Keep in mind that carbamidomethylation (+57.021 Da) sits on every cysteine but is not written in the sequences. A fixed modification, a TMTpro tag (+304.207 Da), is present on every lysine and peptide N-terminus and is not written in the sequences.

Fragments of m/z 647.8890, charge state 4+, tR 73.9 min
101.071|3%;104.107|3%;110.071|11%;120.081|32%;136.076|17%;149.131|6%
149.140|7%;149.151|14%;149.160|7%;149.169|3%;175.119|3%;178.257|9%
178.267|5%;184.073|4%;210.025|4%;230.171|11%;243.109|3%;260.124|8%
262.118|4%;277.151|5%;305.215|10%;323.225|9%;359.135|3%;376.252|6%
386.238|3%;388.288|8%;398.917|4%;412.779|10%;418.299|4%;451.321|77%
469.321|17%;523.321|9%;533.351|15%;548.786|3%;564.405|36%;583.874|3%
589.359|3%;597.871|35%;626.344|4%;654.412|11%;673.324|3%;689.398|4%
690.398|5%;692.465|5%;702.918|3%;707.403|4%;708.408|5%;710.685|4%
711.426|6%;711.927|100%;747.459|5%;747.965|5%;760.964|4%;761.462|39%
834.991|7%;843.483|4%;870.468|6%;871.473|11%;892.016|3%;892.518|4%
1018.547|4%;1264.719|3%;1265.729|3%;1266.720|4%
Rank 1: SKLQEIDVFNNQLK
ID confidence: firm, 99%
Alternatives: none in contention
Formula: C98[13C]21H197N23[15N]6O33; Theoretical neutral mass: 2587.5155 Da; Precursor error: +4.4 ppm; Intensity explained: 63%; Backbone bonds with an ion: 12 of 13; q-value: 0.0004; Protein match: Intersectin-1 (Itsn1, Q9Z0R4); Residues: 594-607; Protein's organism: Mus musculus; Precursor neutral mass: 2587.527 Da; Residues whose order the peaks leave open: S1-K2
Annotation: 711.927 is b7++ | 451.321 is y1 | 761.462 is b8++ | 564.405 is y2 | 597.871 is b5++ | 120.081 is immonium F | 469.321 is b3++ | 533.351 is b4++ | 654.412 is b6++ | 305.215 is cleaved tag | 412.779 is b2++ | 834.991 is b9++ | 692.465 is y3 | 262.118 is int. FN | 892.518 is b10++ 13C | 892.016 is b10++ | 101.071 is immonium Q | 243.109 is int. NQ | 589.359 is b5-NH3++ | 702.918 is b7-H2O++

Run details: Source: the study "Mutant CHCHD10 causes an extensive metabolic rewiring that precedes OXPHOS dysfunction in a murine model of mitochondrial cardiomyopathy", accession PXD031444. The sample is from Mus musculus. Sample conditions: material: heart. Proteolysis: trypsin. The mass spectrometer used was Orbitrap Fusion Lumos, with HCD as the fragmentation method.